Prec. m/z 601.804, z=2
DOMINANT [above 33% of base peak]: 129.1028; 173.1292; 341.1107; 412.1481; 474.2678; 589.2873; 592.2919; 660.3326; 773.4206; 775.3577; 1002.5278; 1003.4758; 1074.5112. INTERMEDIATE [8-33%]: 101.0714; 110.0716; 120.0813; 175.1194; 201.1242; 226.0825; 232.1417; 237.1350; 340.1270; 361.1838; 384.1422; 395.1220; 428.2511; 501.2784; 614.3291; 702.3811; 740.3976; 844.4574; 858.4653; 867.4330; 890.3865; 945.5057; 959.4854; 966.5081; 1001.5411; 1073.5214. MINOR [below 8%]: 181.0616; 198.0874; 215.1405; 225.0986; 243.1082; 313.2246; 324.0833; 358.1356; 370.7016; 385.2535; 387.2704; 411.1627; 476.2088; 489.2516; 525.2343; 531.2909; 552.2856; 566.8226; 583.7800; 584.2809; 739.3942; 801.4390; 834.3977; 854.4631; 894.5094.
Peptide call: KALDWPGMER
How sure: probable, 95%
Not ruled out: -
Chemical formula: C53H83N15O15S
Theoretical neutral mass: 1201.5914 Da
Explained intensity: 25%
Peaks accounted for:
mz,ion
175.1194,y1
313.2246,b3
428.2511,b4
589.2873,y5
614.3291,b5
775.3577,y6
890.3865,y7
1003.4758,y8
1074.5112,y9
Probable co-eluting peptide: QNDALADIEGR, charge 2, m/z 601.29; its peaks: y2 232.1417, b2 243.1082, b3 358.1356, y3 361.1838, y4 474.2678, y6 660.3326, y7 773.4206, y8 844.4574, y9 959.4854, y10 1073.5214

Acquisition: Species listed for the study: Nitratidesulfovibrio vulgaris str. Hildenborough and Methanococcus maripaludis S2. Conditions of this sample: material: whole cells; medium: CCMA medium, anaerobic, 37 °C; time: stationary phase. Proteins were cut into peptides with trypsin. The peptide ions were fragmented by HCD; the mass spectrometer was Orbitrap Exploris 480.